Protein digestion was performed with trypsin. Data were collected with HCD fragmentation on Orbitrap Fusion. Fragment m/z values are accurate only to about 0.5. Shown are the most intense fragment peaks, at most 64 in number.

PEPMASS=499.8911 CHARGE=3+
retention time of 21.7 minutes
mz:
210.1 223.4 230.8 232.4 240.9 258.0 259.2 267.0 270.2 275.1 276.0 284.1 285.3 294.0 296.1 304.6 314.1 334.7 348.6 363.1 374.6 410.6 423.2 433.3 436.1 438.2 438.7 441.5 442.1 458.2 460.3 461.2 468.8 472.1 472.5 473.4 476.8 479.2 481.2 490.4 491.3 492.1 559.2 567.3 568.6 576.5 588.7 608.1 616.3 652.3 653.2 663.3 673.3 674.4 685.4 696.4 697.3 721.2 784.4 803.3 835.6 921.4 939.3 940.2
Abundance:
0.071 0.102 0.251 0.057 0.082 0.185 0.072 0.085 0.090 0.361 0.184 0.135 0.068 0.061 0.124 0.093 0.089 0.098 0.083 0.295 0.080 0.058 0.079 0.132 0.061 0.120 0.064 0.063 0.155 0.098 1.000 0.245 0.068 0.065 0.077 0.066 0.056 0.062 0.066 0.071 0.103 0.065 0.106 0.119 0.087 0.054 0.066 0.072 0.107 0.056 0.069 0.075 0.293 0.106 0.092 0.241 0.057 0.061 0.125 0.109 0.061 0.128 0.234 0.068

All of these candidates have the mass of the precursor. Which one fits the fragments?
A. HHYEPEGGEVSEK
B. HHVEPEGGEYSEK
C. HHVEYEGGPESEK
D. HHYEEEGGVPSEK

Answer: D, HHYEEEGGVPSEK. Per candidate, the matched b and y ions number 8 for A, 5 for B, 6 for C and 16 for D.

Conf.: 99%
Assignments: {"y3": 363.1, "y4": 460.3, "y4²⁺": 230.8, "y5": 559.2, "y6": 616.3, "y7": 673.3, "b2": 275.1, "b3": 438.2, "b4": 567.3, "b4²⁺": 284.1, "b5": 696.4, "b5²⁺": 348.6, "b8": 939.3, "b8³⁺": 314.1, "b10²⁺": 568.6, "b7²⁺ or y4-H2O": 442.1, "y4+i": 461.2, "y7+i": 674.4, "b5+i": 697.3, "b8+i": 940.2}